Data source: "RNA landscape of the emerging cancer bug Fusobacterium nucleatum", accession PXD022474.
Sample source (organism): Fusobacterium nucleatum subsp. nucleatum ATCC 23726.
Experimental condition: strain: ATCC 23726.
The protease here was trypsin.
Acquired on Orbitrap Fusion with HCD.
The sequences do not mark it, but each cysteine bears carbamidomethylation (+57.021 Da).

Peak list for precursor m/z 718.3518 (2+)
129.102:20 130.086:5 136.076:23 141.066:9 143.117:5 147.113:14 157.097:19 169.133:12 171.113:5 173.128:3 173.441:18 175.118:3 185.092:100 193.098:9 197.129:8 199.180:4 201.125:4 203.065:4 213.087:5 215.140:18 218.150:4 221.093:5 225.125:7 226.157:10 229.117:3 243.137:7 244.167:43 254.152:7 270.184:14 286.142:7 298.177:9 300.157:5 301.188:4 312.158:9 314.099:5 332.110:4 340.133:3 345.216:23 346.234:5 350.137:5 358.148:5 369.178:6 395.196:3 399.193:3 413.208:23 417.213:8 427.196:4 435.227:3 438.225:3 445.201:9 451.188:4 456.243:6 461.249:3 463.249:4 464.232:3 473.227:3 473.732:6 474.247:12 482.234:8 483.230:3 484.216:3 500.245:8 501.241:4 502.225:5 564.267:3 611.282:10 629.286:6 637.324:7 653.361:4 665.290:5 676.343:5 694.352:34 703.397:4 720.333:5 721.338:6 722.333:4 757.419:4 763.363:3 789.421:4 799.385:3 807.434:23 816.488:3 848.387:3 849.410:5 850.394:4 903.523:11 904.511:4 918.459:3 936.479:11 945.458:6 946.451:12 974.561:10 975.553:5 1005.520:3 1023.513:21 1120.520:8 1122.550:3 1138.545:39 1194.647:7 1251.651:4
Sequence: (+26)-TGIDSELGYETPK, high, 90%
Mods: an acetaldehyde adduct on the N-terminus
Share of listed intensity explained: 67%
Bond coverage: 11 of 12
From protein: SH3b domain-containing protein (HMPREF0397_0745, D5RC10)
Order taken from the database: T1-G2
Fragment annotation: b2 (185.092) | y2 (244.167) | y10 (1138.545) | y6 (694.352) | y7 (807.434) | b4 (413.208) | y3 (345.216) | Y immonium (136.076) | y9 (1023.513) | y1-18 (129.102) | a2 (157.097) | internal EL-28 (215.140) | a3 (270.184) | y1 (147.113) | y4 (474.247) | y8 (936.479) | b6-18 (611.282) | y2-18 (226.157) | internal GY-28 (193.098) | b3 (298.177) | b5 (500.245) | b5-18 (482.234) | y10-18 (1120.520) | y5 (637.324) | internal EL (243.137) | internal EL-18 (225.125) | internal GID (286.142) | y4-18 (456.243) | b6 (629.286) | internal GI-28 (143.117) | internal GY (221.093) | internal ELG (300.157) | y6-18 (676.343) | internal GI (171.113) | y1-17 (130.086) | internal DSE-18 (314.099) | internal GYE (350.137) | internal GYET (451.188) | y7-18 (789.421) | internal DSE (332.110) | b4-18 (395.196) | b8 (799.385) | y8-18 (918.459)